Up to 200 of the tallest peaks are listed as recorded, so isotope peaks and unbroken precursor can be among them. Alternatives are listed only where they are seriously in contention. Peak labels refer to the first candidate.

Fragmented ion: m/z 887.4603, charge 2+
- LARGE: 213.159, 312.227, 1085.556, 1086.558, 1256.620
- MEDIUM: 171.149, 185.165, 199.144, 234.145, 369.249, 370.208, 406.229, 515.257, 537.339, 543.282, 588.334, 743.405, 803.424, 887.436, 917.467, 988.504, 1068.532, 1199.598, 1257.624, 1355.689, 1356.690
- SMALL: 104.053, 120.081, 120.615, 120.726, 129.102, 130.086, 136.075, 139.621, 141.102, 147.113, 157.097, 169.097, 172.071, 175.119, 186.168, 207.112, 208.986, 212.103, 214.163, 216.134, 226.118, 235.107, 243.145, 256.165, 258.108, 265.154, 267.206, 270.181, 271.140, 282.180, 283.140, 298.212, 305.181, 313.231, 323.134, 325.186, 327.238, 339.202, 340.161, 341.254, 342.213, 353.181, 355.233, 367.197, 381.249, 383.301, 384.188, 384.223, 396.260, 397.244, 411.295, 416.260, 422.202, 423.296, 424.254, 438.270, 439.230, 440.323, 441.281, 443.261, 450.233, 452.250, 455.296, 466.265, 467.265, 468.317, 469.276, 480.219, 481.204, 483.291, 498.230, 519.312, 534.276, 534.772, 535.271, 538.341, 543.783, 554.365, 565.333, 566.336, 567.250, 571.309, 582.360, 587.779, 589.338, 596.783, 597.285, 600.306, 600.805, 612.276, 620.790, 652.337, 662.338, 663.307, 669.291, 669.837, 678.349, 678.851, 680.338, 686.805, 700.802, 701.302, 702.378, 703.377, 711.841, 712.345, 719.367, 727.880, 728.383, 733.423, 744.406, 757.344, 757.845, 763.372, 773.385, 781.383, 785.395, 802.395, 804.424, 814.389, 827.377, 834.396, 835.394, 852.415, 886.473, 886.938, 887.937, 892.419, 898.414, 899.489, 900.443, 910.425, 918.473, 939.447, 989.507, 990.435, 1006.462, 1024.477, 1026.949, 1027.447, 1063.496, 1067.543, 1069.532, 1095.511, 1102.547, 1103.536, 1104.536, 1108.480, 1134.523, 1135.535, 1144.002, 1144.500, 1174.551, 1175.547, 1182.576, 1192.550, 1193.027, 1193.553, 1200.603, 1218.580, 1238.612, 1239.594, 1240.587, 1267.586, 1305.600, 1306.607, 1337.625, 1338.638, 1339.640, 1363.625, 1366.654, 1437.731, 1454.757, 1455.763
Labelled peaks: y1+ at 147.113, y2+ at 234.145, y3+ at 305.181, y4+ at 406.229, y5+ at 519.312, y11+ at 1192.550, y11++ at 596.783, y13+ at 1363.625, y15++ at 781.383, b2+ at 213.159, b3+ at 312.227, b4+ at 411.295, b5+ at 468.317, b6+ at 582.360, y1-H2O+ at 129.102, y1-NH3+ at 130.086, y2-H2O+ at 216.134, y11-H2O+ at 1174.551, y11-H2O++ at 587.779, b6-NH3+ at 565.333, a2+ at 185.165, a4+ at 383.301, a5+ at 440.323, a6+ at 554.365, int. VVG at 256.165, int. VGN at 271.140, int. IVVG at 369.249, int. VVGN at 370.208, int. VGNP(ox) at 384.188, a2+ isotope at 186.168, b2+ isotope at 214.163, b3+ isotope at 313.231, b6-NH3+ isotope at 566.336, y11++ isotope at 597.285, y11-H2O+ isotope at 1175.547, y11+ isotope at 1193.553
Putative peptide: VIVVGNP(ox)ANTNC(cam)LTASK (prob. 0.50)

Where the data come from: The sample material stems from Homo sapiens. The sample: material: right atrium biopsy; clinical group: mitral valve regurgitation; fraction: 3. Digestion protease: trypsin. Spectra from Q Exactive, fragmentation method HCD.